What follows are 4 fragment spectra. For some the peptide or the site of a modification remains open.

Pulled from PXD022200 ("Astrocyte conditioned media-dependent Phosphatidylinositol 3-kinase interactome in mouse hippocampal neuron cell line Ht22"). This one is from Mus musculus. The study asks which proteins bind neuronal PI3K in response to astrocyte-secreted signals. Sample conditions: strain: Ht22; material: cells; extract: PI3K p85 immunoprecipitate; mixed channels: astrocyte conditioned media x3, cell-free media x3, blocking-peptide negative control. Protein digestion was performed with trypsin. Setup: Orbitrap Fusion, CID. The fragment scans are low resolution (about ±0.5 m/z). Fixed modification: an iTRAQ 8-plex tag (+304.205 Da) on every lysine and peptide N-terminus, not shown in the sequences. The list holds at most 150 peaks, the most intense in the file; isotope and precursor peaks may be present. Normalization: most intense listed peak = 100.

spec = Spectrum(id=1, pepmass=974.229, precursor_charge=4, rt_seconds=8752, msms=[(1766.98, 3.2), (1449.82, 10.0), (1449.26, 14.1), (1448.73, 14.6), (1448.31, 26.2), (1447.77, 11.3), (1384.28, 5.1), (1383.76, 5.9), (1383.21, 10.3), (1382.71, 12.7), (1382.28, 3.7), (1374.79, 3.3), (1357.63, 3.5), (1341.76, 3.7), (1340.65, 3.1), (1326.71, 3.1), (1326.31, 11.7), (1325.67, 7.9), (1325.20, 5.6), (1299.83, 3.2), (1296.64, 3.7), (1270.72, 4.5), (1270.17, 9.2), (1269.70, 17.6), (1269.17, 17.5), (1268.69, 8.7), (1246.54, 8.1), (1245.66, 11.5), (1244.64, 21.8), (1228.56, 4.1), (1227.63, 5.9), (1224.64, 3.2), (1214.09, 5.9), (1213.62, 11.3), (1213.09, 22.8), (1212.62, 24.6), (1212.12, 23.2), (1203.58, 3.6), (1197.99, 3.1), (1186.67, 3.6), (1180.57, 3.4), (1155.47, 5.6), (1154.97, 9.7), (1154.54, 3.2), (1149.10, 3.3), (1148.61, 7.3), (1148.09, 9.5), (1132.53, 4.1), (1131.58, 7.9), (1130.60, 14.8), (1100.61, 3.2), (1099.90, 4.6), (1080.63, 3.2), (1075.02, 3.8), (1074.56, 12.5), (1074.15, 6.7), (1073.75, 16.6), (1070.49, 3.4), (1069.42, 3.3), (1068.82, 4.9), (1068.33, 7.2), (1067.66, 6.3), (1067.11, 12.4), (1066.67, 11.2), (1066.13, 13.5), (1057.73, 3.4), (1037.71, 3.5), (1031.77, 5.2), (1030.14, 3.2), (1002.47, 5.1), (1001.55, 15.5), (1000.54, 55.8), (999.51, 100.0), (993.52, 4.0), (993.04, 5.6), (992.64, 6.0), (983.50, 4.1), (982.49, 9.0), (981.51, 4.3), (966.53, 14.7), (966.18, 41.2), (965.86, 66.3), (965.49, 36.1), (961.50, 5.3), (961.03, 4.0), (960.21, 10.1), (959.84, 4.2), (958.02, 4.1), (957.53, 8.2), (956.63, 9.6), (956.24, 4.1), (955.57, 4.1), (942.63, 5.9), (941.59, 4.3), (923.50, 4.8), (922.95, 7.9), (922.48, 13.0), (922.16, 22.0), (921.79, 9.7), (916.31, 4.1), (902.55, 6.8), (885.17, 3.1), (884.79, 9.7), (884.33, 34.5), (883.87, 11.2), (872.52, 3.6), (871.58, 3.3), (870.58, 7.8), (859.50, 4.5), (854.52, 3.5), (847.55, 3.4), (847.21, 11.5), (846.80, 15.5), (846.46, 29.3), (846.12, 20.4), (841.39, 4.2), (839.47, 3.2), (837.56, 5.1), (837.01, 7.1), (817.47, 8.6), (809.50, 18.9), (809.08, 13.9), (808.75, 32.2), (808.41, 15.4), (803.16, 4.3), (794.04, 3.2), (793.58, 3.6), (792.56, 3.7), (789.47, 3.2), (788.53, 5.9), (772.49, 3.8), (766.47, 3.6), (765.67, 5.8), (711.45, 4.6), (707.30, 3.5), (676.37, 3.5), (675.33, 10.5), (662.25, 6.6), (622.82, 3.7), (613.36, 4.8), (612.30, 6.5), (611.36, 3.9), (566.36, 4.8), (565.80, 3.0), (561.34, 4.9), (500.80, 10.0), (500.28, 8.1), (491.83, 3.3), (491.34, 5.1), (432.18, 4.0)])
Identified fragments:
- 432.18: y3 +EQR
- 561.34: y4 +E
- 675.33: y5 +N
- 788.53: y6 +L
- 902.55: y7 +N
- 999.51: y8 +P
- 500.28: y8++
- 1130.60: y9 +M
- 1244.64: y10 +N
- 1357.63: y11 +L
- 955.57: y15++
- 491.34: b2 +AD
- 1066.67: b13++
- 1148.09: b14++ +Y
- 1212.62: b15++ +E
- 1269.17: b16++ +I
- 1382.71: b18++ +LN
- 1448.31: b19++ or y21-H2O++
- 676.37: y5 isotope
- 789.47: y6 isotope
- 1000.54: y8 isotope
- 1131.58: y9 isotope
- 1245.66: y10 isotope
Sequences that fit:
  ADNNFN[+0.9840]KEQQN[+0.9840]AFYEILNMPNLNEEQR, probability 10%
  ADNN[+0.9840]FNKEQQN[+0.9840]AFYEILNMPNLNEEQR, probability 10%
  ADN[+0.9840]NFNKEQQN[+0.9840]AFYEILNMPNLNEEQR, probability 5%
  ADNNFN[+0.9840]KEQQ[+0.9840]NAFYEILNMPNLNEEQR, probability 5%
The fragments leave the site open.

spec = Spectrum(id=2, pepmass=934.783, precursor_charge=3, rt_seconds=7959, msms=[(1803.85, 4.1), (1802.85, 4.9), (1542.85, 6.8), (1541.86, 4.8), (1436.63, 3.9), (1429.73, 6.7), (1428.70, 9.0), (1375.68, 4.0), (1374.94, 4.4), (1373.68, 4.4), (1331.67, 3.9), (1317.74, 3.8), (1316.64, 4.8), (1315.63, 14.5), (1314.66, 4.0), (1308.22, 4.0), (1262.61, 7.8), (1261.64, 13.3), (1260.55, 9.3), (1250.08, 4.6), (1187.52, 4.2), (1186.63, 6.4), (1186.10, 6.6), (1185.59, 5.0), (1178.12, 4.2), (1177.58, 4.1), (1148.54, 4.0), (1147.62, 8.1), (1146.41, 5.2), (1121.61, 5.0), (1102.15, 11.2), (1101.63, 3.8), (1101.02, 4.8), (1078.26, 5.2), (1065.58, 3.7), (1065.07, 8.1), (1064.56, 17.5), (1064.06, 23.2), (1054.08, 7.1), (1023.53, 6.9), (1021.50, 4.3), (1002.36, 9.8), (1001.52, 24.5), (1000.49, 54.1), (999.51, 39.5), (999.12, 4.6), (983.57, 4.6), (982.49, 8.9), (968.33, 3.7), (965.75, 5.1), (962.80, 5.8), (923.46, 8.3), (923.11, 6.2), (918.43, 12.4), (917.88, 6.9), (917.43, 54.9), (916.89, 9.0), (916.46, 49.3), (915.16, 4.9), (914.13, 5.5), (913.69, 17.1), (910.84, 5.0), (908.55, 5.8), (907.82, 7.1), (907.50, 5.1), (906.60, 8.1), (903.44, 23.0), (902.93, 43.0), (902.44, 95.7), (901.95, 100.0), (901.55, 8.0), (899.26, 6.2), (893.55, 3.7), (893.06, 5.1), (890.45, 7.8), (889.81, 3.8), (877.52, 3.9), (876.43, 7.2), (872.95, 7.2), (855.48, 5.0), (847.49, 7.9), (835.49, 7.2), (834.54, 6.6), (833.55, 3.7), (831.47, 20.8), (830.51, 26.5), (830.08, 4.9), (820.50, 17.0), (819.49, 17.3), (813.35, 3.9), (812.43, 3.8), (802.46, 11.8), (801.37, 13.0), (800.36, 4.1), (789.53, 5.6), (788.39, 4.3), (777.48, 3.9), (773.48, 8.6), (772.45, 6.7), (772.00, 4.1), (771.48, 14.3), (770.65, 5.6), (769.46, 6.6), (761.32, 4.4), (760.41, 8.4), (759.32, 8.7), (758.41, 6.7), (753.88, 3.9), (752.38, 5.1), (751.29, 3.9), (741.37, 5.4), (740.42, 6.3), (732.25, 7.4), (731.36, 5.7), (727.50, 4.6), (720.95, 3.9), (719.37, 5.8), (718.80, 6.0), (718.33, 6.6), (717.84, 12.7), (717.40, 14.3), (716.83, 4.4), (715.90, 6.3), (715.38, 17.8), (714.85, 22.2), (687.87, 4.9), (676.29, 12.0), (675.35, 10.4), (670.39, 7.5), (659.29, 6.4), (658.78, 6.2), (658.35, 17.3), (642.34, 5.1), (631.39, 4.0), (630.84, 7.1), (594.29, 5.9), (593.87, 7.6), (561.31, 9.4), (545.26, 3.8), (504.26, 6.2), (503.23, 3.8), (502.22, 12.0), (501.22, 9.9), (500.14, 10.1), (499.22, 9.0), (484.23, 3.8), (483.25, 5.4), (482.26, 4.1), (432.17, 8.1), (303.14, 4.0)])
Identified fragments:
- 303.14: y2 +QR
- 432.17: y3 +E
- 561.31: y4 +E
- 676.29: y5 +N[+0.9840]
- 903.44: y7 +NL
- 1000.49: y8 +P
- 1147.62: y9 +M[+15.9949]
- 1261.64: y10 +N
- 631.39: y10++
- 687.87: y11++ +L
- 890.45: y14++ +YEI
- 999.51: y16++ +AF
- 876.43: b5
- 1023.53: b6 +F
- 1186.63: b7 +Y
- 1315.63: b8 +E
- 1428.70: b9 +I
- 714.85: b9++
- 1541.86: b10 +L
- 771.48: b10++
- 1802.85: b12 +NM[+15.9949]
- 901.95: b12++
- 1064.06: b15++ +PNL
- 1186.10: b17++ +N[+0.9840]E
- 1314.66: b19++ +EQ
- 982.49: y8-H2O
- 545.26: b2-NH3
- 788.39: b4-NH3
- 819.49: b11-H2O++
- 658.35: y5-H2O or b8++
- 877.52: b5 isotope
- 983.57: y8-H2O isotope
- 1001.52: y8 isotope
- 1148.54: y9 isotope
- 1187.52: b7 isotope
- 1262.61: y10 isotope
- 1316.64: b8 isotope
- 1429.73: b9 isotope
- 1803.85: b12 isotope
Sequences that fit:
  EQQN[+0.9840]AFYEILNM[+15.9949]PNLN[+0.9840]EEQR, probability 40%
  EQ[+0.9840]QNAFYEILNM[+15.9949]PNLN[+0.9840]EEQR, probability 20%
  EQQ[+0.9840]NAFYEILNM[+15.9949]PNLN[+0.9840]EEQR, probability 20%
The fragments leave the site open.

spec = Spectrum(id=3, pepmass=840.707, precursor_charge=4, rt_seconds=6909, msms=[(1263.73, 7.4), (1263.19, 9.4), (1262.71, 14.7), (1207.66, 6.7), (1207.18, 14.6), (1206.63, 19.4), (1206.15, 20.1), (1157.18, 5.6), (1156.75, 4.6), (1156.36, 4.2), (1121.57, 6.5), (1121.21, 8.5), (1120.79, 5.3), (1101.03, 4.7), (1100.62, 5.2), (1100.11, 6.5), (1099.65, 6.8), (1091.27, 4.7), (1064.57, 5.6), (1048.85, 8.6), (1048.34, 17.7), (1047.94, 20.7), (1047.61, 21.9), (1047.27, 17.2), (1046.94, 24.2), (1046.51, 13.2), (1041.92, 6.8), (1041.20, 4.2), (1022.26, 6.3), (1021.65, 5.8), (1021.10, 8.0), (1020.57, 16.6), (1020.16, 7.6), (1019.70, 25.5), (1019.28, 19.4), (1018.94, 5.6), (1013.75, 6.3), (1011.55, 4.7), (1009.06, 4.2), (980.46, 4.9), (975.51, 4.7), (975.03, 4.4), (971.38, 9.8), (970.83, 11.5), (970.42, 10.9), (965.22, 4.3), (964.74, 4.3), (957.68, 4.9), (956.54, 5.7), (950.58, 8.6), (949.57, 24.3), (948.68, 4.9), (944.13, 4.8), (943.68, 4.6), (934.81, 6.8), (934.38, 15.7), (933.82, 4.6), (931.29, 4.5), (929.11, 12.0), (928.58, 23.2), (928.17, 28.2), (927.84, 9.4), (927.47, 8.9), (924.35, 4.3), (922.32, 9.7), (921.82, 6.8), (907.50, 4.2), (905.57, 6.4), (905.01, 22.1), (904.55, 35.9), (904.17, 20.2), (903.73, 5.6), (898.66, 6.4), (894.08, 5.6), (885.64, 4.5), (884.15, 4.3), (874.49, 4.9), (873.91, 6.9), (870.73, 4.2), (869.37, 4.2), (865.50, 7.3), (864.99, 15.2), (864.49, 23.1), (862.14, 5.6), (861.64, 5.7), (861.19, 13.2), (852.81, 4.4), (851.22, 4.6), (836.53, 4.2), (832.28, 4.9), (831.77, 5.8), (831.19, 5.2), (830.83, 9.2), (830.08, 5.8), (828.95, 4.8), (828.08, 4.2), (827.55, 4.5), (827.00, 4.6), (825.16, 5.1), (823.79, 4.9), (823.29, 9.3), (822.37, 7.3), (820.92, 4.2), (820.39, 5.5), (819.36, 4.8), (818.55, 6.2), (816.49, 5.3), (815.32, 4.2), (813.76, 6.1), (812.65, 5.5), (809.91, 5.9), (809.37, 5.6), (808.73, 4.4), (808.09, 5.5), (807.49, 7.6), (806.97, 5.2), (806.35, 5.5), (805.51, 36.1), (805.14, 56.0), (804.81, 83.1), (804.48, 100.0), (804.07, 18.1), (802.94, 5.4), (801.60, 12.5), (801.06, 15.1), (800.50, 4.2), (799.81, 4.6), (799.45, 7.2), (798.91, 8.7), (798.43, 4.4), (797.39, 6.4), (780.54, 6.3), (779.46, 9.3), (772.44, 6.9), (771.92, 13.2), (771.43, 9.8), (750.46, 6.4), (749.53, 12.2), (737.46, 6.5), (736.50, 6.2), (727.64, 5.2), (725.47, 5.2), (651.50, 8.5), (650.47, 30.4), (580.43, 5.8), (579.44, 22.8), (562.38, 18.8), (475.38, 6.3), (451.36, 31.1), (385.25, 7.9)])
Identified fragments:
- 451.36: y1 +K
- 579.44: y2 +Q
- 650.47: y3 +A
- 779.46: y4 +E
- 836.53: y5 +G
- 949.57: y6 +L
- 737.46: b4
- 749.53: b8++
- 864.49: b10++ +DD
- 1206.15: b17++
- 1262.71: b18++ +L
- 562.38: y2-NH3
- 1047.61: b7-H2O
- 904.17: b11-H2O++
- 580.43: y2 isotope
- 651.50: y3 isotope
- 950.58: y6 isotope
Sequences that fit:
  N[+0.9840]GFIQSLKDDPSQSANVLGEAQK, probability 85%
  NGFIQ[+0.9840]SLKDDPSQSANVLGEAQK, probability 10%
The fragments leave the site open.
PTMs: deamidation on N1 | Taxon: Staphylococcus aureus

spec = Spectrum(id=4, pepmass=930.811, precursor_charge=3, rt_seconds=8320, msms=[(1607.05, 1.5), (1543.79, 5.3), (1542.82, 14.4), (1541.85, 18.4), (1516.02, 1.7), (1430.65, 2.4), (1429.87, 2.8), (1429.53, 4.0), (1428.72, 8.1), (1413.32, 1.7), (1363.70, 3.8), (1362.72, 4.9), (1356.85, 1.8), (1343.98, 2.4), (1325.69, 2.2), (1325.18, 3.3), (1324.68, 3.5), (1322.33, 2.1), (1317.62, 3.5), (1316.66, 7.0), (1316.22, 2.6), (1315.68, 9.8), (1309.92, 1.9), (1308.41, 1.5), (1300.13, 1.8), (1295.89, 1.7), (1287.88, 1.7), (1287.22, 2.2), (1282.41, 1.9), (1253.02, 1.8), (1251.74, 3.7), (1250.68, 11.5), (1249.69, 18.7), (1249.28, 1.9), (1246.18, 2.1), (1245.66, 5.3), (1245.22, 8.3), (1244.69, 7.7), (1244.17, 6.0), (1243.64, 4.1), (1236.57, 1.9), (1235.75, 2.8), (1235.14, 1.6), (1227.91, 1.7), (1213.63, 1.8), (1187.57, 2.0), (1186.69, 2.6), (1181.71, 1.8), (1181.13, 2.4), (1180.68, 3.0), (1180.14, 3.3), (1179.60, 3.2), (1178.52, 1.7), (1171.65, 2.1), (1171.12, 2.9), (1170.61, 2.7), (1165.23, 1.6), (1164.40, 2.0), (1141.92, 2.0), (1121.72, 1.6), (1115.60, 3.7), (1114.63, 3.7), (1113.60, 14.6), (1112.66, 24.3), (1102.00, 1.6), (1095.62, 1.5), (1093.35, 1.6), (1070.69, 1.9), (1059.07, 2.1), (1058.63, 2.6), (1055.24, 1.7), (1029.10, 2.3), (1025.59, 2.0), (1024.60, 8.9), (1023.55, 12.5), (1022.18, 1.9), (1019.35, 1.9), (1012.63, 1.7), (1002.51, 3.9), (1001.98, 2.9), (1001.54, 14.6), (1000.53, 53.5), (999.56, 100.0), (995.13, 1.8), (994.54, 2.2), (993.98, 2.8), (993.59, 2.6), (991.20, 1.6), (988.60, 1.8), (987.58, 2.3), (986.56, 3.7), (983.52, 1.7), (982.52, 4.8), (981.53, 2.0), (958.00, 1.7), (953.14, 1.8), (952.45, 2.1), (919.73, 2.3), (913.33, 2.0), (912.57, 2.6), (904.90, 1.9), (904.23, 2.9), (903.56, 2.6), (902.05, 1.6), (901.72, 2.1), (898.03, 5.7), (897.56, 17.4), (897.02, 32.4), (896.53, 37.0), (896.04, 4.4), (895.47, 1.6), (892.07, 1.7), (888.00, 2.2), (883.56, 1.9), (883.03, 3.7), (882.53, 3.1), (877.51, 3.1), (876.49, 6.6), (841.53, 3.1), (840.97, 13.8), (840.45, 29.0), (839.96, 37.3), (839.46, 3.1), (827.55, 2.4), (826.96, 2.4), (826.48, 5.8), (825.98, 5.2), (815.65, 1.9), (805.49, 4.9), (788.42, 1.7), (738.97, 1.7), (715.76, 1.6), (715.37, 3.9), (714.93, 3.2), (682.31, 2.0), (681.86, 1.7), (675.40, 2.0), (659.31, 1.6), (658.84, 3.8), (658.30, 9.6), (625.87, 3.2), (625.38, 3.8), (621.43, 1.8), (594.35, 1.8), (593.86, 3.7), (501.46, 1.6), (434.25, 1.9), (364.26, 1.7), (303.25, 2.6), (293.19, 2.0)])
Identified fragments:
- 303.25: y2 +QR
- 999.56: y8
- 1112.66: y9 +L
- 1249.69: y10 +H
- 625.38: y10++
- 1362.72: y11 +L
- 805.49: b4
- 876.49: b5 +A
- 1023.55: b6 +F
- 1186.69: b7 +Y
- 1315.68: b8 +E
- 1428.72: b9 +I
- 1541.85: b10 +L
- 839.96: b11++ +H
- 896.53: b12++ +L
- 1058.63: b15++ +PNL
- 1180.14: b17++ +NE
- 1244.69: b18++ +E
- 658.30: y5-NH3
- 982.52: y8-NH3
- 877.51: b5 isotope
- 983.52: y8-NH3 isotope
- 1000.53: y8 isotope
- 1024.60: b6 isotope
- 1113.60: y9 isotope
- 1187.57: b7 isotope
- 1250.68: y10 isotope
- 1363.70: y11 isotope
- 1429.53: b9 isotope
- 1542.82: b10 isotope
Sequences that fit:
  EQQN[+0.9840]AFYEILHLPNLNEEQR, probability 40%
  EQ[+0.9840]QNAFYEILHLPNLNEEQR, probability 35%
  EQQ[+0.9840]NAFYEILHLPNLNEEQR, probability 20%
The fragments leave the site open.
Taxon: Staphylococcus aureus